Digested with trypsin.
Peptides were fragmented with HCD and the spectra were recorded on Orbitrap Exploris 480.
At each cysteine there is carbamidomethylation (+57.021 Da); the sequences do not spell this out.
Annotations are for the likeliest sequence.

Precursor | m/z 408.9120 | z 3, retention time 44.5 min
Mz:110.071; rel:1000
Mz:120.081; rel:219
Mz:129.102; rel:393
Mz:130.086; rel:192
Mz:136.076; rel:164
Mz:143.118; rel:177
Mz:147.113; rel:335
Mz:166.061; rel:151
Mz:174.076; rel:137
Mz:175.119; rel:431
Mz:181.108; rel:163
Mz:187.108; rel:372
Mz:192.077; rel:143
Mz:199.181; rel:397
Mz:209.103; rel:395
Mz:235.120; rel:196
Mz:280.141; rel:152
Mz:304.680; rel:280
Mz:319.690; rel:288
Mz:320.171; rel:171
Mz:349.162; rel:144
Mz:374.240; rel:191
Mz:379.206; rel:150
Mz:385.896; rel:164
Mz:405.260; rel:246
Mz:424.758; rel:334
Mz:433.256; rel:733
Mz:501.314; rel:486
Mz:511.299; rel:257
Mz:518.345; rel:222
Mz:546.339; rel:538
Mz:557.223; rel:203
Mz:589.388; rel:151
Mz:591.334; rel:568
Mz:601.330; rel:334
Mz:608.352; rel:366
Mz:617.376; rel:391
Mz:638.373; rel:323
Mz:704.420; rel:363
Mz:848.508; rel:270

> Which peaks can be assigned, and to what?
110.071 = imm. H, 129.102 = y1-H2O, 130.086 = y1-NH3, 136.076 = imm. Y, 147.113 = y1, 235.120 = int PH, 304.680 = y5^2+, 320.171 = b2, 349.162 = int PHN, 374.240 = y3, 405.260 = a3, 433.256 = b3, 511.299 = y4, 518.345 = a4, 546.339 = b4, 608.352 = y5, 617.376 = b5

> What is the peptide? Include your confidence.
RYILAPHNLK - firm, 99%

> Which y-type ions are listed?
y1, y3, y4 and y5.

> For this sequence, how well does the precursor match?
Since the calculated m/z is 408.9119, the error works out to +0.2 ppm.

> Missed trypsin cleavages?
The peptide has 1, after R1.

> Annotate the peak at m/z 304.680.
The ion at m/z 304.680 is y5^2+, corresponding to the last 5 residues (PHNLK), charge 2+.